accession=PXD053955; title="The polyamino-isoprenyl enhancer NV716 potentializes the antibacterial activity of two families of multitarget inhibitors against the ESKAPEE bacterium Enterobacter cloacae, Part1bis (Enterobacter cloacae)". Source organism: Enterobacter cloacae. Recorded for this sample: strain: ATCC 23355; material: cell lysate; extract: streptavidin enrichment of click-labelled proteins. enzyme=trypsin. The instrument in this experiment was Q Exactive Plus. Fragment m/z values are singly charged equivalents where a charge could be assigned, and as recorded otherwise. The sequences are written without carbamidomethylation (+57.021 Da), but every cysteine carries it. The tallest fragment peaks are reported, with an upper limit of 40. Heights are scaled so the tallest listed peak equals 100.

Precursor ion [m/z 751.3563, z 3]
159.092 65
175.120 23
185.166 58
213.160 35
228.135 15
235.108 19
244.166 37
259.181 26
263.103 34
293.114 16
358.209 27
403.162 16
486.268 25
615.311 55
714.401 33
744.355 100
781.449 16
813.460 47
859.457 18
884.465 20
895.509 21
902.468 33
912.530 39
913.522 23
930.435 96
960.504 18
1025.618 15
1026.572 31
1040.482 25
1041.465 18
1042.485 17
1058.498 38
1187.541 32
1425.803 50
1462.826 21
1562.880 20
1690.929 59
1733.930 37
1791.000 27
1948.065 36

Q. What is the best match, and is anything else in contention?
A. VLETTVQMYEQWEEQNPK
Match probability: 99%

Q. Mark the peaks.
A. y6 744.36 | y7 930.44 | imm W 159.09 | a2 185.17 | y5 615.31 | y8 1058.50 | y2 244.17 | b2 213.16 | b8 902.47 | y9 1187.54 | y3 358.21 | y4 486.27 | y8-18 1040.48 | b8-18 884.47 | y8-17 1041.47 | internal YE 293.11 | internal VQ 228.14

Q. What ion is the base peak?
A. The annotation at m/z 744.355 is y6, which stands for the last 6 residues (EEQNPK), charge 1+.

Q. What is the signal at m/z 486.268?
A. At m/z 486.268: y4, corresponding to the last 4 residues (QNPK), charge 1+.